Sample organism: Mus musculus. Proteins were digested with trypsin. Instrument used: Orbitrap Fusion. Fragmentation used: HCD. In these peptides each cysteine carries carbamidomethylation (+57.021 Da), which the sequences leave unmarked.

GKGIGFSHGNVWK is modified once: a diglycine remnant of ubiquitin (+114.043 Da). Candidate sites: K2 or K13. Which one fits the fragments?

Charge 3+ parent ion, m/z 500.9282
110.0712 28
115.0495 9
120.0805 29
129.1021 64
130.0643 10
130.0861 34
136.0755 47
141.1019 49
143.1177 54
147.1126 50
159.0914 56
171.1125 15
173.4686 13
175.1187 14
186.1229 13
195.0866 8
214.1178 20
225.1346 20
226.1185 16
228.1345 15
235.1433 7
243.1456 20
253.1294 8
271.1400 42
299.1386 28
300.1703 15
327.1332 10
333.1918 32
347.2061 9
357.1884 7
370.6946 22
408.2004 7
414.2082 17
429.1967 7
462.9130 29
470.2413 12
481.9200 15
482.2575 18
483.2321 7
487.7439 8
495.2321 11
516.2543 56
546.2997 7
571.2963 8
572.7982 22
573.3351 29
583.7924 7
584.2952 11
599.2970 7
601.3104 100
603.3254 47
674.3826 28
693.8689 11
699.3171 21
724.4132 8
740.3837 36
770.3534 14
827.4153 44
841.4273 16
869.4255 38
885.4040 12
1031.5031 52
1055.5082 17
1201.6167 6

Ion(s) y9 2+ at 516.2543, y11 2+ at 601.3104 and y9 at 1031.5031: match for K2, no match for K13. The site is K2: GK(gg)GIGFSHGNVWK.

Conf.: confident
Ion assignments: 147.1126 -> y1; 333.1918 -> y2; 546.2997 -> y4; 603.3254 -> y5; 740.3837 -> y6; 370.6946 -> y6 2+; 827.4153 -> y7; 414.2082 -> y7 2+; 487.7439 -> y8 2+; 1031.5031 -> y9; 516.2543 -> y9 2+; 572.7982 -> y10 2+; 1201.6167 -> y11; 601.3104 -> y11 2+; 481.9200 -> y12 3+; 300.1703 -> b2; 357.1884 -> b3; 129.1021 -> y1-H2O; 130.0861 -> y1-NH3; 143.1177 -> int. GI-CO; 171.1125 -> int. GI; 186.1229 -> int. NV-CO; 195.0866 -> int. HG; 214.1178 -> int. NV; 228.1345 -> int. GIG; 271.1400 -> int. GNV; 408.2004 -> int. HGNV; 110.0712 -> Imm-H; 120.0805 -> Imm-F; 159.0914 -> Imm-W; 482.2575 -> y12 3+ isotope